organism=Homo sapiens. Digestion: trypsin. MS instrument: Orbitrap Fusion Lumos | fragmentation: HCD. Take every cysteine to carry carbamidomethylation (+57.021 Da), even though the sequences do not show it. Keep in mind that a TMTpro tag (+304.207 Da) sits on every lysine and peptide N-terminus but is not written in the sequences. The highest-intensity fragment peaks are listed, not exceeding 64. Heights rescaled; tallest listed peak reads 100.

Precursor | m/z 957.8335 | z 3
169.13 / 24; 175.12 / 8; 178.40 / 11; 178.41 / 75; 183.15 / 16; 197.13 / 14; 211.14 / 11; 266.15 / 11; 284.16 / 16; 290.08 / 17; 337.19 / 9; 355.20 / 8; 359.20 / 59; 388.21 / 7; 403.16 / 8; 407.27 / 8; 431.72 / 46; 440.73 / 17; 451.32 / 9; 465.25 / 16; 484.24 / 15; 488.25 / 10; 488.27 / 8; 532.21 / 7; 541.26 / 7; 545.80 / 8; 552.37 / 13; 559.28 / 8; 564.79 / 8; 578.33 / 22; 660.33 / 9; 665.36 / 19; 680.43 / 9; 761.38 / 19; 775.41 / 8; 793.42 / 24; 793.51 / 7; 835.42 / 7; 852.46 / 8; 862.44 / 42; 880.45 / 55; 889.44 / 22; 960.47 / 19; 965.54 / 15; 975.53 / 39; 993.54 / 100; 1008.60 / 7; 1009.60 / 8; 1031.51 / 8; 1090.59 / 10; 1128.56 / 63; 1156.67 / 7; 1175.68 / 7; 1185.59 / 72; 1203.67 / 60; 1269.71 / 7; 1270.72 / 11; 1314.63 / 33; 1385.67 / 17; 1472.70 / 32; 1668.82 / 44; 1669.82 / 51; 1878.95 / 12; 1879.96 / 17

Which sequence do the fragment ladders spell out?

The uncharged mass of the precursor at m/z 957.8335 (3+) is 2870.479 Da.

y series | from C-terminus | start H2O + H+ (19.018):
y1 175.12: +156.10 = R
y3 359.20: +184.08 = a gap consistent with P + S
y4 488.25: +129.05 = E
y5 559.28: +71.03 = A
y6 660.33: +101.05 = T
y7 761.38: +101.05 = T
y8 889.44: +128.06 = Q
y9 960.47: +71.03 = A
y10 1031.51: +71.04 = A
y11 1128.56: +97.05 = P
y12 1185.59: +57.03 = G
y13 1314.63: +129.04 = E
y14 1385.67: +71.04 = A
y15 1472.70: +87.03 = S
y17 1668.82: +196.12 = a gap consistent with P + V
y19 1878.95: +210.13 = a gap consistent with L/I + P
From the last y ion up to MH+: 992.54 = residues left unassigned

We read the b series from the N-terminus, starting from a proton (1.007):
b1 465.25: +464.24 = C(+57.02) with the terminal +304.21
b2 578.33: +113.08 = L/I
b3 665.36: +87.03 = S
b4 793.42: +128.06 = Q
b5 880.45: +87.03 = S
b6 993.54: +113.09 = L/I
b7 1090.59: +97.05 = P
b8 1203.67: +113.08 = L/I

Sequence with mass gaps: CLSQSLPL[196.12 Da]SAEGPAAQTTAE[184.08 Da]R. L stands for leucine or isoleucine, which have the same mass.

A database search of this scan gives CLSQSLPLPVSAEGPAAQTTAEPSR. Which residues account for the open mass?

The gap of 196.12 is PV, calculated 196.121.
The gap of 184.08 is PS, calculated 184.085.
Peptide mass: 2870.477 Da (calculated).

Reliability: 99%
Matched peaks: internal-PV-CO (169.13), y1 (175.12), internal-LP-CO (183.15), internal-PV (197.13), internal-LP (211.14), internal-PVS-H2O (266.15), internal-PVS (284.16), internal-PVSA (355.20), y3 (359.20), internal-PLPV (407.27), b1 (465.25), internal-PVSAE (484.24), y4 (488.25), internal-PVSAEG (541.26), y5 (559.28), y11²⁺ (564.79), b2 (578.33), y6 (660.33), b3 (665.36), y7 (761.38), b4-H2O (775.41), b4 (793.42), a5 (852.46), b5-H2O (862.44), b5 (880.45), y8 (889.44), y9 (960.47), a6 (965.54), b6-H2O (975.53), b6 (993.54), y10 (1031.51), b7 (1090.59), y11 (1128.56), a8 (1175.68), y12 (1185.59), b8 (1203.67), y13 (1314.63), y14 (1385.67), y15 (1472.70), y17 (1668.82), y17+i (1669.82), y19 (1878.95), y19+i (1879.96)